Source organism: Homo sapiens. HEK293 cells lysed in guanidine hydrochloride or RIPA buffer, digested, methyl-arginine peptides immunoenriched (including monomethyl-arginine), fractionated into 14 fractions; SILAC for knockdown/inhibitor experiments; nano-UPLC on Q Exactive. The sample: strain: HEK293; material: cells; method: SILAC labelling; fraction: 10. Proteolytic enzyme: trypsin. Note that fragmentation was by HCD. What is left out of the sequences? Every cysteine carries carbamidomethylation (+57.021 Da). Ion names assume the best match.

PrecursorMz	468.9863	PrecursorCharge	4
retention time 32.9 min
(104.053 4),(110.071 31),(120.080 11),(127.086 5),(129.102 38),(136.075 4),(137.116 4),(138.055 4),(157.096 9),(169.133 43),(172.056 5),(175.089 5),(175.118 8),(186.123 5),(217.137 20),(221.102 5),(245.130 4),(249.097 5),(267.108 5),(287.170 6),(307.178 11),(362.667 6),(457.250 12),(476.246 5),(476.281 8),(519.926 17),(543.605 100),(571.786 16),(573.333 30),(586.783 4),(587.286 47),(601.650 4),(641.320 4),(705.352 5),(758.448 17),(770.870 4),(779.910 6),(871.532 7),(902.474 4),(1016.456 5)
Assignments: 104.053 immonium M, 136.075 immonium Y, 175.118 y1, 217.137 a2, 245.130 b2, 307.178 y6(2+), 457.250 y5, 476.246 y13(3+), 519.926 y14(3+), 543.605 y15(3+), 571.786 y11(2+), 587.286 y16(3+), 641.320 y12-NH3(2+), 705.352 y13-NH3(2+), 770.870 y14-NH3(2+)
ID: LMAMQRPGPYDRPGAGR [0.99]
PTMs: none
Theoretical neutral mass: 1871.9247 Da
Precursor error: -4.6 ppm
Bond coverage: 8 of 16
Precursor neutral mass: 1871.916 Da